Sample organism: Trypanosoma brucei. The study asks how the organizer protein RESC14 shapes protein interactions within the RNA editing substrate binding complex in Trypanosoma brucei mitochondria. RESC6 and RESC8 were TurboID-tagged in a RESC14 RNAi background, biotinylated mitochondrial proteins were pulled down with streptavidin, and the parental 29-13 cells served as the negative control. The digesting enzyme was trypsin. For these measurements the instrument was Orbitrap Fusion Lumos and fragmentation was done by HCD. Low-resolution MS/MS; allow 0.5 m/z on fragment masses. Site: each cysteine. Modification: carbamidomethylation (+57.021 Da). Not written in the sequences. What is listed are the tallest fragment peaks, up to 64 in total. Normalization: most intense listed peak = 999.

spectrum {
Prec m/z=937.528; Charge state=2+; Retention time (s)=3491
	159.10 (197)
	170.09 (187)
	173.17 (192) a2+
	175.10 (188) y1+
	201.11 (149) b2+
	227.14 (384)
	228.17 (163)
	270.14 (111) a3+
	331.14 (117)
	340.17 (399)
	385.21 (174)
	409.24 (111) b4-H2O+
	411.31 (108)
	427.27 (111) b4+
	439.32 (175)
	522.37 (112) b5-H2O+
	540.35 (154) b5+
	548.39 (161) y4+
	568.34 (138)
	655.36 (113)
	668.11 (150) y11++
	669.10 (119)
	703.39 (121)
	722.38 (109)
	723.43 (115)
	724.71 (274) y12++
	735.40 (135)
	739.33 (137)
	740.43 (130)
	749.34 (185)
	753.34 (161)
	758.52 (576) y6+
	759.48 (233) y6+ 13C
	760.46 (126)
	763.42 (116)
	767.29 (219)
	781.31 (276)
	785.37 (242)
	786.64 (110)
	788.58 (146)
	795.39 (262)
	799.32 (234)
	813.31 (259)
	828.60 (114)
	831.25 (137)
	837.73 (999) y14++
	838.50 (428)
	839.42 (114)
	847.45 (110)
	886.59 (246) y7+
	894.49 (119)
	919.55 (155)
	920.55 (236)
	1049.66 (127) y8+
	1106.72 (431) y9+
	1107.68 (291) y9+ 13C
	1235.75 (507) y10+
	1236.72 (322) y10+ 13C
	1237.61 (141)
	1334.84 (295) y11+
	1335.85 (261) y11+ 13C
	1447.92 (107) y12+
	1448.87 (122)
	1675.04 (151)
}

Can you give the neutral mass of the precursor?
Applying (m/z − 1.00728) × 2 yields 1873.041 Da.

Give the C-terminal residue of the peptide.
The residue is arginine (R).

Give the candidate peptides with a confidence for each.
SLPELVEGYKPLPLYR (99%)

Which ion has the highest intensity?
The ion y14++ gives the peak at m/z 837.73; it corresponds to the last 14 residues (PELVEGYKPLPLYR), charge 2+.

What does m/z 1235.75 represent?
The peak at m/z 1235.75 belongs to y10+, i.e. the last 10 residues (EGYKPLPLYR), charge 1+.